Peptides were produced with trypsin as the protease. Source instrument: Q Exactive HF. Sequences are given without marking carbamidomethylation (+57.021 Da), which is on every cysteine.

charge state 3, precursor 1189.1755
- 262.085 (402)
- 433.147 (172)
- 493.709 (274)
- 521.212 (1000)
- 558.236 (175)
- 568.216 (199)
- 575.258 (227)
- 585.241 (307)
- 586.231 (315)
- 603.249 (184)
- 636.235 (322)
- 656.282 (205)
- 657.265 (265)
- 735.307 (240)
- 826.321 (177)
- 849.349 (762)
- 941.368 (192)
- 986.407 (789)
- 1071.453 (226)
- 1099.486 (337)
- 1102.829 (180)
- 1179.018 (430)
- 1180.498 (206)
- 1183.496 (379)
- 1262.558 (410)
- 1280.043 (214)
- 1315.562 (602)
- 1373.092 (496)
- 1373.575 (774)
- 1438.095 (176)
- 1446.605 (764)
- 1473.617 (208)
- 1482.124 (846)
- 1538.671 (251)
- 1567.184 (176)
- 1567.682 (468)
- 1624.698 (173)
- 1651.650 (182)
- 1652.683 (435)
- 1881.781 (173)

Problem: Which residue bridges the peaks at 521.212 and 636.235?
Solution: The gap amounts to 115.023; the matching residue is aspartate (D) at residue mass 115.027.

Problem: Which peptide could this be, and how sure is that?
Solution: TCGNGLAFDASDSKFLTENCDYLHNVDCGER (0.99)

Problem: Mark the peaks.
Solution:
521.212	y4
636.235	y5
735.307	y6
849.349	y7
986.407	y8
493.709	y8(2+)
1099.486	y9
1262.558	y10
1651.650	y13
826.321	y13(2+)
941.368	y15(2+)
1071.453	y17(2+)
1179.018	y19(2+)
1280.043	y21(2+)
1315.562	y22(2+)
1373.092	y23(2+)
1446.605	y24(2+)
1482.124	y25(2+)
1538.671	y26(2+)
1567.184	y27(2+)
262.085	b2
433.147	b4
603.249	b6
1438.095	y24-NH3(2+)
1473.617	y25-NH3(2+)
585.241	b6-H2O
586.231	b6-NH3
656.282	b7-H2O
657.265	b7-NH3
575.258	a6
1183.496	p-NH3(3+)
1567.682	y27(2+)+i

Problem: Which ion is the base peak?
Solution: m/z: 521.212 | Ion: y4 | Description: the last 4 residues (CGER), charge 1+

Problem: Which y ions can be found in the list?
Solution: y4, y5, y6, y7, y8, y9, y10, y13, y15, y17, y19, y21, y22, y23, y24, y25, y26 and y27.

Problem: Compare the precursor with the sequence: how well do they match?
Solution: theoretical_mz=1189.1733; error=+1.9 ppm.